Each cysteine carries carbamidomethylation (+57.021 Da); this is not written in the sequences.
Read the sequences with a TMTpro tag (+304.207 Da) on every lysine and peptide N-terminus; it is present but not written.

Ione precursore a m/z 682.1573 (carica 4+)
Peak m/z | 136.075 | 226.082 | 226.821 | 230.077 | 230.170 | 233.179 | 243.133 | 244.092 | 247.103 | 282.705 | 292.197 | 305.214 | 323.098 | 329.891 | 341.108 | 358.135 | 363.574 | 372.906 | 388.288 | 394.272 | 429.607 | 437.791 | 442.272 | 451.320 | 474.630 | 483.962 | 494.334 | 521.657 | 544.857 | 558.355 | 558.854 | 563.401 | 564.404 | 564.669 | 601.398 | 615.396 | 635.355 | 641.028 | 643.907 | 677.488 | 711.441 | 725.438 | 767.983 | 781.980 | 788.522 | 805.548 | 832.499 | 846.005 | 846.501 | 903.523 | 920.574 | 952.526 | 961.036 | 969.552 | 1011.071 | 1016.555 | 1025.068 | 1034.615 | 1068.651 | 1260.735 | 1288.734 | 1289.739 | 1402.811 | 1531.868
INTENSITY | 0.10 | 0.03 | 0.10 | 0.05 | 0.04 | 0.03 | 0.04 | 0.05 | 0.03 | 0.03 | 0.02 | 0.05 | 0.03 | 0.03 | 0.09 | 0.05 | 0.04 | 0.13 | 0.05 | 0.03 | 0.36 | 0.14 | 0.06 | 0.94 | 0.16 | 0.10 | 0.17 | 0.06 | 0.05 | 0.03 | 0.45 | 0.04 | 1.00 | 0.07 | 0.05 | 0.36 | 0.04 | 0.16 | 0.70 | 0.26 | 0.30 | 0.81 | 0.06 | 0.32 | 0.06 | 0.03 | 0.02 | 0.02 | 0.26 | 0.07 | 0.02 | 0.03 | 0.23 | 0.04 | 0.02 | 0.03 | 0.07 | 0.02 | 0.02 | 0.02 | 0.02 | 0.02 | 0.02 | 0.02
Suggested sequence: HKIEIGYLENDQLLK (confidence 99%)
Modified residues: only the fixed ones | Elemental formula: C106[13C]21H208N24[15N]6O34 | Error: +0.2 ppm | Bond coverage: 14 of 14 | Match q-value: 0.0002 | Protein match: ATP-dependent RNA helicase (rhlB, Q6MHS8) | Neutral mass: 2724.600 Da
Explained peaks: Imm-Y (136.075) | int(EN-H2O) (226.082) | int(ND) (230.077) | int(IE) (243.133) | int(EN) (244.092) | y2 2+ (282.705) | b2 3+ (292.197) | intact tag (305.214) | b3 3+ (329.891) | int(NDQ) (358.135) | b4 3+ (372.906) | b6 3+ (429.607) | b2 2+ (437.791) | b1 (442.272) | y1 (451.320) | b7 3+ (483.962) | b3 2+ (494.334) | b8 3+ (521.657) | b4 2+ (558.854) | y2 (564.404) | b9 3+ (564.669) | b5 2+ (615.396) | b11 3+ (641.028) | b6 2+ (643.907) | y3 (677.488) | b7 2+ (725.438) | b8 2+ (781.980) | y4-NH3 (788.522) | y4 (805.548) | b9 2+ (846.501) | b10 2+ (903.523) | y5 (920.574) | b11-NH3 2+ (952.526) | b11 2+ (961.036) | b12-NH3 2+ (1016.555) | b12 2+ (1025.068) | y6 (1034.615)

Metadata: The biological source of the sample is Bdellovibrio bacteriovorus HD100. Peptides were generated by digestion with trypsin. Tandem mass spectra were obtained on Orbitrap Fusion Lumos.